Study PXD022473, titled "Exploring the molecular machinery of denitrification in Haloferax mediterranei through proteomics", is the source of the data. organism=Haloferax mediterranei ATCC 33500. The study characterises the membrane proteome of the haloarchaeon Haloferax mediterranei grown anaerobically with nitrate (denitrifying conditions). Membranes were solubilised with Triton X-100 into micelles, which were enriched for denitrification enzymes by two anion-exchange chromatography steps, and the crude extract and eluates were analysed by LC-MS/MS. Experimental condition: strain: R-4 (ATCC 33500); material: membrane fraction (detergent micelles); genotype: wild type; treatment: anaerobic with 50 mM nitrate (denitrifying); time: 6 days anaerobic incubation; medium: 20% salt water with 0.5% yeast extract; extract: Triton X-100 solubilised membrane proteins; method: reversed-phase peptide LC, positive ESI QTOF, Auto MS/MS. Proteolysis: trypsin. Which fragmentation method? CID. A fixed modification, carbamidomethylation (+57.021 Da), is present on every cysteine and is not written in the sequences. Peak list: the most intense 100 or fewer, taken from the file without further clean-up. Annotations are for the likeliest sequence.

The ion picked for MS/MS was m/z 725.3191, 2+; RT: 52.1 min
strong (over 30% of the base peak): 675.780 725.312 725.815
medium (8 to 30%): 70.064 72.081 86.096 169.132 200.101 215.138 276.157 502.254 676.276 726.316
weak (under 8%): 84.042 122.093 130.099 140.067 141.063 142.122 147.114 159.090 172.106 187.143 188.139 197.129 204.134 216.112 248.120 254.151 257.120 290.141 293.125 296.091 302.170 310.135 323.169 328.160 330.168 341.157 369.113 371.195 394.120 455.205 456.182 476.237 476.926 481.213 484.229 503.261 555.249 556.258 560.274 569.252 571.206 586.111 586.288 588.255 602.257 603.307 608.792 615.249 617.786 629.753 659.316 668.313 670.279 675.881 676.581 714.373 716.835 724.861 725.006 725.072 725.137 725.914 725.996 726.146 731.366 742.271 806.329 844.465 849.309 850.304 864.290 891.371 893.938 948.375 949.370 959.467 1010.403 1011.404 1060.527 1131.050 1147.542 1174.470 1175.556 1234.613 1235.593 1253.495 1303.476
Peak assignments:
y1: 147.114
y2: 276.157
y4: 502.254
y8: 1010.403
y10: 1253.495
y11++: 675.780
b2: 197.129
b3: 254.151
b5: 555.249
b6: 670.279
b8: 948.375
b10: 1174.470
a2: 169.132
p++: 725.312
imm P: 70.064
imm V: 72.081
imm W: 159.090
y4 M+1: 503.261
y11++ M+1: 676.276
p++ M+1: 725.815
Peptide call: VPGWDDYDPEEK
Est. probability: 90%
Molecular formula: C65H88N14O24
Calculated monoisotopic mass: 1448.6096 Da
Precursor error: +9.7 ppm
Intensity explained: 54%
Bond coverage: 9 of 11
Observed mass: 1448.624 Da
Likely also present: ITSSTDLQEALDR/2 at m/z 724.86, with b2 215.138, b3 302.170, y5 603.307, y6 731.366, y9 1060.527